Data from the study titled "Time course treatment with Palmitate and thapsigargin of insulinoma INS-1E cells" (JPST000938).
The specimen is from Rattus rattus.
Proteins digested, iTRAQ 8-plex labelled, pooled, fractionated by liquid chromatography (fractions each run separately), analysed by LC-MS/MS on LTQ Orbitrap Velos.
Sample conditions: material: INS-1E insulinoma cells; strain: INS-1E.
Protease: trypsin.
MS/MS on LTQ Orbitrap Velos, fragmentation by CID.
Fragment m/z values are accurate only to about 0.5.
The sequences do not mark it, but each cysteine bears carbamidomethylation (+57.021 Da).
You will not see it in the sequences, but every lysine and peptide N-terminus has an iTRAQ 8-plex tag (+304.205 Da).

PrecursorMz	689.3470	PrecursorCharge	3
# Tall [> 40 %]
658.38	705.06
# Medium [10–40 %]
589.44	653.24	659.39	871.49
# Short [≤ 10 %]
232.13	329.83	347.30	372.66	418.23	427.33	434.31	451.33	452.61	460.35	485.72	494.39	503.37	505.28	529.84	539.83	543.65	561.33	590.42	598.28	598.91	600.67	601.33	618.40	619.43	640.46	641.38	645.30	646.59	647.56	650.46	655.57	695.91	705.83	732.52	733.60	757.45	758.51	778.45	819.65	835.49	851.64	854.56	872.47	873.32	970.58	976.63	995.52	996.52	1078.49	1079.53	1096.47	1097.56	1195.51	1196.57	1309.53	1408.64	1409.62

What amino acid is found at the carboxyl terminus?
It is arginine (R).

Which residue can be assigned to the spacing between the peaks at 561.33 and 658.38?
For a gap of 97.05, the match is proline (P), with residue mass 97.05.

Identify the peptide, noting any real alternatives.
  EALCGCTVNVPTLDGR [0.99]

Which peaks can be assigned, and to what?
705.06 → b10++
658.38 → y6
589.44 → b8-H2O++
871.49 → y8
659.39 → y6 isotope
872.47 → y8 isotope
618.40 → b3
757.45 → y7
778.45 → b4
329.83 → y6++
1078.49 → b7-H2O
835.49 → b5
434.31 → b1
851.64 → b13-H2O++
655.57 → b9++
1096.47 → b7
995.52 → b6
1195.51 → b8
1408.64 → b10
505.28 → b2
970.58 → y9
561.33 → y5
232.13 → y2
758.51 → y7 isotope
640.46 → y6-H2O
598.28 → b8++
347.30 → y3
1309.53 → b9
1409.62 → b10 isotope
1079.53 → b7-H2O isotope
1097.56 → b7 isotope
996.52 → b6 isotope
619.43 → b3 isotope
1196.57 → b8 isotope

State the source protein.
DnaJ heat shock protein family (Hsp40) member B1 (Dnajb1, D3ZUU5, Rattus norvegicus), residues 380 to 395.

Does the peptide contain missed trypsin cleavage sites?
Count: 0.

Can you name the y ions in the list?
y2, y3, y5, y6, y7, y8 and y9.

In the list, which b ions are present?
b1, b2, b3, b4, b5, b6, b7, b8, b9 and b10.